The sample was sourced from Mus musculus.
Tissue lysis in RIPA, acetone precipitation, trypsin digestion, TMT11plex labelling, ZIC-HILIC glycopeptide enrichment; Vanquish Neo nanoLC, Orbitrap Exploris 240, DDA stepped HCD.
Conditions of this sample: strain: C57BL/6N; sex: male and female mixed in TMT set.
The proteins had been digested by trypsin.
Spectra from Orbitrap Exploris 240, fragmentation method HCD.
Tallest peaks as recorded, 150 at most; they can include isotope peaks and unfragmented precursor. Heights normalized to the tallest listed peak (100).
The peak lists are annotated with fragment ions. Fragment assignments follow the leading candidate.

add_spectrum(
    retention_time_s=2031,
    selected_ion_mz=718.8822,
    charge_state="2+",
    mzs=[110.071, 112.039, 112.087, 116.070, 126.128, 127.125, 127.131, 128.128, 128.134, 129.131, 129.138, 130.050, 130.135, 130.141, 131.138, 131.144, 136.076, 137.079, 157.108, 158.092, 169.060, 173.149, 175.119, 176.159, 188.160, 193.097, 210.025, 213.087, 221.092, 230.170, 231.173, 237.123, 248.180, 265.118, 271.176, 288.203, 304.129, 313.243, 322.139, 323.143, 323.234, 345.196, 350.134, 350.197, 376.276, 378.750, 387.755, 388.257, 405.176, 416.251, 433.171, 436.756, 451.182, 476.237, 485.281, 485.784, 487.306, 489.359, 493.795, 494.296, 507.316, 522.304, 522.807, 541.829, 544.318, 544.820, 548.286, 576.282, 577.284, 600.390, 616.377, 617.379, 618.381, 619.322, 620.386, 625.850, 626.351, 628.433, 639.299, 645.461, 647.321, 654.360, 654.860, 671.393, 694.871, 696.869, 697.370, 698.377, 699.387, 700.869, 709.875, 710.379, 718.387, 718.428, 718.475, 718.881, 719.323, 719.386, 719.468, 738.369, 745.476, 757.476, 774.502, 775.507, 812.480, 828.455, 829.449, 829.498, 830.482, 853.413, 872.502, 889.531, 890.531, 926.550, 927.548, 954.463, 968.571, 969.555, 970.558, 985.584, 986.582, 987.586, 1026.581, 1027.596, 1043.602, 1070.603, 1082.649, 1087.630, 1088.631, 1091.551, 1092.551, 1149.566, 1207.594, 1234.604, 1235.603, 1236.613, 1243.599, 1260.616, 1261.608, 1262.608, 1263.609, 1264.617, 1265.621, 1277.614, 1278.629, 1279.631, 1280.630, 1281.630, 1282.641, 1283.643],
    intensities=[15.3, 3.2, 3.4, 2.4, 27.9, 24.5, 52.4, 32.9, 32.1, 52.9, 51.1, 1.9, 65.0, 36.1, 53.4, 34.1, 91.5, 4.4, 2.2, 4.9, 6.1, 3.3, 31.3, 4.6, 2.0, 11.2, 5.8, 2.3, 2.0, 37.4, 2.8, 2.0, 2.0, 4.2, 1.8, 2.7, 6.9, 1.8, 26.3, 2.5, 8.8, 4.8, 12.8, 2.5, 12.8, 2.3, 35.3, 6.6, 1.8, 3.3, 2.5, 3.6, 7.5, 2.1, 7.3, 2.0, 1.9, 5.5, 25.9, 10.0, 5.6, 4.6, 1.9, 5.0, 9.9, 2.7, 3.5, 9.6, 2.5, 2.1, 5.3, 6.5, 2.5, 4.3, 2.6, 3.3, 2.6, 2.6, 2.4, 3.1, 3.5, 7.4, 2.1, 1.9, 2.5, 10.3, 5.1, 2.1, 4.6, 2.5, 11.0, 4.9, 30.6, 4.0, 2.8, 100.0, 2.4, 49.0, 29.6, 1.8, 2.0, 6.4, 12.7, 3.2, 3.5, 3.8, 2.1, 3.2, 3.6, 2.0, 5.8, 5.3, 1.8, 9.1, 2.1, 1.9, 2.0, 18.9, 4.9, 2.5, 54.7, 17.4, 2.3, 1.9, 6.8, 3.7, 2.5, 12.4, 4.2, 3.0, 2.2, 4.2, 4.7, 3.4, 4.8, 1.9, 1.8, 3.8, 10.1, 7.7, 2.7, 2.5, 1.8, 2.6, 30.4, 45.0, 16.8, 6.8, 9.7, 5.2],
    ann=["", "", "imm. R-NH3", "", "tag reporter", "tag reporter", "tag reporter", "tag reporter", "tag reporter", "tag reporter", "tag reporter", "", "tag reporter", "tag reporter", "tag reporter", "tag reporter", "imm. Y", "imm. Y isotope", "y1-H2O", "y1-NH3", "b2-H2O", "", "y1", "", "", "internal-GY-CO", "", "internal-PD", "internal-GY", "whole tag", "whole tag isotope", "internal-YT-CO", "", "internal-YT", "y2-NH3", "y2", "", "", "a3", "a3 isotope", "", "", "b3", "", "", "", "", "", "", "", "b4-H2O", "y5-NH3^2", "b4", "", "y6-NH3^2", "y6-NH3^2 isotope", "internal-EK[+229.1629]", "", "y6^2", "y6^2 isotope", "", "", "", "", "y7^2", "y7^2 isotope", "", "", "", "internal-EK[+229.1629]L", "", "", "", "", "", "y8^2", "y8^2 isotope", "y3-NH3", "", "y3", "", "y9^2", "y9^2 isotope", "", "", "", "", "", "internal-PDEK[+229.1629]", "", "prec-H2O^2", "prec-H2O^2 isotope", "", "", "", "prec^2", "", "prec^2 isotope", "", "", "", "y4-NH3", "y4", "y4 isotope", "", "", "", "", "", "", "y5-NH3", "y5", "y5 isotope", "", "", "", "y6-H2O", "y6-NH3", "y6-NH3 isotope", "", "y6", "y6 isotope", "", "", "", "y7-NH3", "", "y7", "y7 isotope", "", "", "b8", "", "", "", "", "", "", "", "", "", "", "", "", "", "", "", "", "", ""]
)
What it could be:
1) [+42.0106]-SGYTPDEK[+229.1629]LR (prob. 0.99)
Molecular formula: C60[13C]4H102N15[15N]O21 | Calculated mass: 1435.7510 Da | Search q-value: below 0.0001 | Protein's organism: Mus musculus | Stretches of unproven order: none